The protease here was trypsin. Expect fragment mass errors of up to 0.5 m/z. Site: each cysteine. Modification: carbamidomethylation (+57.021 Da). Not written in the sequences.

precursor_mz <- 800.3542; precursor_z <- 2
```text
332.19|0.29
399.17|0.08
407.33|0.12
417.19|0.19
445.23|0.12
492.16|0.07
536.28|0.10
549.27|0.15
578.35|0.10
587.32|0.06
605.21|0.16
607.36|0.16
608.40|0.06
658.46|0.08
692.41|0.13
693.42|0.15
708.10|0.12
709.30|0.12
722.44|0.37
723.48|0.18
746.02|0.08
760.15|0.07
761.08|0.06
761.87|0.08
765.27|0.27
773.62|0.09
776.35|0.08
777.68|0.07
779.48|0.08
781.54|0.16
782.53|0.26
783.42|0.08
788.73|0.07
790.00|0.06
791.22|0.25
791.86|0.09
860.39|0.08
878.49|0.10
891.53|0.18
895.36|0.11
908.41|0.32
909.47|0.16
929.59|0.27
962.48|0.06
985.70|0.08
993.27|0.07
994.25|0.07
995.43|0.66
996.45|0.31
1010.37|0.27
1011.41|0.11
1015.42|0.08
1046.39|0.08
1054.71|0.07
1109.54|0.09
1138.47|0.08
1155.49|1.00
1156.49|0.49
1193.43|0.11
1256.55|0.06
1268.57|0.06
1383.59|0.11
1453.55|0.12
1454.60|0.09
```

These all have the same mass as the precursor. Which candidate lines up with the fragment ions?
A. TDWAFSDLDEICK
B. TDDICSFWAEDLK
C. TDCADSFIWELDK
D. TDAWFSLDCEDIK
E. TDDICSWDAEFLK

E: TDDICSWDAEFLK.

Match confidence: 99%
Annotation:
- 332.19: b3
- 407.33: y3
- 417.19: a4
- 445.23: b4
- 536.28: y4
- 578.35: y9 2+
- 587.32: b5-H2O
- 605.21: b5
- 607.36: y5
- 608.40: y5 13C
- 692.41: b6 or y11 2+
- 722.44: y6
- 723.48: y6 13C
- 791.22: prec-H2O 2+
- 860.39: b7-H2O
- 878.49: b7
- 891.53: y7-NH3
- 908.41: y7
- 909.47: y7 13C
- 993.27: b8
- 995.43: y8
- 996.45: y8 13C
- 1046.39: b9-H2O
- 1138.47: y9-NH3
- 1155.49: y9
- 1156.49: y9 13C
- 1193.43: b10
- 1268.57: y10
- 1383.59: y11
- 1453.55: b12
- 1454.60: b12 13C